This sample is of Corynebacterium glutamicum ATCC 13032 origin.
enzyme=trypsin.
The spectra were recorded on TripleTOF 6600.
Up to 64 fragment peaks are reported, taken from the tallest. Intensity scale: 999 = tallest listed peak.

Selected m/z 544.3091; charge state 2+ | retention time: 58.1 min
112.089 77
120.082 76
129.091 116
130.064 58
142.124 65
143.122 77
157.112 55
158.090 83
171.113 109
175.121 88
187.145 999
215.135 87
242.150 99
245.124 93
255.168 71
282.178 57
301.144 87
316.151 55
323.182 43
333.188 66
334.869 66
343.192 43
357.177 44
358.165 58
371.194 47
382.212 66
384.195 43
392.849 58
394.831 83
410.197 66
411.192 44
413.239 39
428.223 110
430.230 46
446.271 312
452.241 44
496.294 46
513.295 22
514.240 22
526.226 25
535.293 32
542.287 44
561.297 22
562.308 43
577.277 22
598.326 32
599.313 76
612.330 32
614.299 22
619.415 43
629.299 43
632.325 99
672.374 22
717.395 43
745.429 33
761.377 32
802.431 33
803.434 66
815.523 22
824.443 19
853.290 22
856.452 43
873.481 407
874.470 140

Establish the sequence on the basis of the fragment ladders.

The precursor ion at m/z 544.3091 carries charge 2+, so its neutral mass is 1086.604 Da.

The y-ion series, read from the C-terminus, with a start of 19.018 (water plus a proton):
y1 175.121: +156.103 = R
y3 333.188: +158.067 = possibly A + S, or G + T
y4 446.271: +113.083 = L/I
y5 561.297: +115.026 = D
y6 632.325: +71.028 = A
y8 802.431: +170.106 = possibly A + V, or G + L/I
y9 873.481: +71.050 = A
From: last y ion; to: whole peptide (MH+); difference: 214.13 = possibly L/I + T

Series: b; read from: N-terminus; start: a proton (1.007):
b2 215.135: +214.128 = possibly L/I + T
b? 343.192: +128.057 = possibly Q, or A + G

Between the cleavages of b 343.192 and y 802.431, by the precursor mass: 57.00 = G
Between the cleavages of b 343.192 and y 632.325, by the precursor mass: 113.10 = L/I

These steps get as far as [214.128 Da]AGLADL[158.067 Da]R, leaving the gaps open. L stands for leucine or isoleucine, which have the same mass.

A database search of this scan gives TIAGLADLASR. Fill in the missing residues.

Gap 214.128 -> TI (214.132)
Gap 158.067 -> AS (158.069)
The peptide's calculated mass is 1086.603 Da.

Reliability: 99%
Fragment assignments: 187.145 is a2, 873.481 is y9, 446.271 is y4, 171.113 is GL internal, 632.325 is y6, 242.150 is IAG internal, 245.124 is y2-NH3, 175.121 is y1, 215.135 is b2, 158.090 is y1-NH3, 333.188 is y3, 371.194 is ADLA internal, 357.177 is GLAD internal, 856.452 is y9-NH3, 343.192 is b4, 413.239 is LADL internal, 745.429 is y7, 802.431 is y8, 535.293 is precursor-H2O++, 561.297 is y5